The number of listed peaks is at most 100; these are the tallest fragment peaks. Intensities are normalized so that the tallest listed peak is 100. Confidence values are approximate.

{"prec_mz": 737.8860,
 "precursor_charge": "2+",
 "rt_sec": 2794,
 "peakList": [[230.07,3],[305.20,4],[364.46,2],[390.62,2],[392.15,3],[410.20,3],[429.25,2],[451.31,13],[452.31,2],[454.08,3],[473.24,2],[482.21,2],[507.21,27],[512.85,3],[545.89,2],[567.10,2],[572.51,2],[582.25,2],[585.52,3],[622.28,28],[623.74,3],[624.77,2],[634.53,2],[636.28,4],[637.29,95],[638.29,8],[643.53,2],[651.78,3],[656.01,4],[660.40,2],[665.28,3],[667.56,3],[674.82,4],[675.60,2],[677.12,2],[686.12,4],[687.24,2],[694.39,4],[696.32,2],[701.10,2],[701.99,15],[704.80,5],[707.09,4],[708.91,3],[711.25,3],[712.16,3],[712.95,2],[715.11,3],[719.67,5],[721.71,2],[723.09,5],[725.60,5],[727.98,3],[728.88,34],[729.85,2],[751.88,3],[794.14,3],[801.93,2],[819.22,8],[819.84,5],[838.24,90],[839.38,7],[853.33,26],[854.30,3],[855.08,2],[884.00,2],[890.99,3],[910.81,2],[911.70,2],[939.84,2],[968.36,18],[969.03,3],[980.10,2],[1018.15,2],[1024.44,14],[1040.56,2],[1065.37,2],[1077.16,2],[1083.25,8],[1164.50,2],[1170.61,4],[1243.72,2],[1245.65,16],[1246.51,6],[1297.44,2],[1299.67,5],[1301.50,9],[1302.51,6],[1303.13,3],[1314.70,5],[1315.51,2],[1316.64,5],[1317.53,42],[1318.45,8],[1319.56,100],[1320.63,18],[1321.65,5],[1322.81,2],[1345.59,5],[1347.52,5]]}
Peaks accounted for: 451.31: y(1) +K[TMTpro] | 637.29: y(2) +W | 853.33: y(4) +TD | 968.36: y(5) +D | 392.15: b(1) +[TMTpro]-S | 507.21: b(2) +D | 622.28: b(3) +D | 838.24: b(5) +TD | 1024.44: b(6) +W | 1065.37: y(6)-H2O | 728.88: precursor-H2O++ | 452.31: y(1) 13C | 638.29: y(2) 13C | 839.38: b(5) 13C | 854.30: y(4) 13C
Proposed peptide: [TMTpro]-SDDTDWK[TMTpro] [95%]
Modifications: a TMTpro tag on the N-terminus and a TMTpro tag on K7
Elemental formula: C52[13C]14H101N11[15N]4O22
Monoisotopic mass: 1473.7597 Da
Share of listed intensity explained: 45%
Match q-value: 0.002
Protein: Titin (TTN, Q8WZ42)
Position in protein: 27052-27058
Precursor neutral mass: 1473.757 Da
Order not fixed by the main ion series: T4-D5

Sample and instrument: In terms of species, the sample is from Homo sapiens. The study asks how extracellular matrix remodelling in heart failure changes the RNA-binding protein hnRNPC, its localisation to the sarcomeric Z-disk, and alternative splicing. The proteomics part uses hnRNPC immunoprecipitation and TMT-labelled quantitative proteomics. The peptides result from digestion with trypsin. Fragmentation: CID; instrument: Orbitrap Fusion Lumos. Fragment m/z values are accurate only to about 0.5.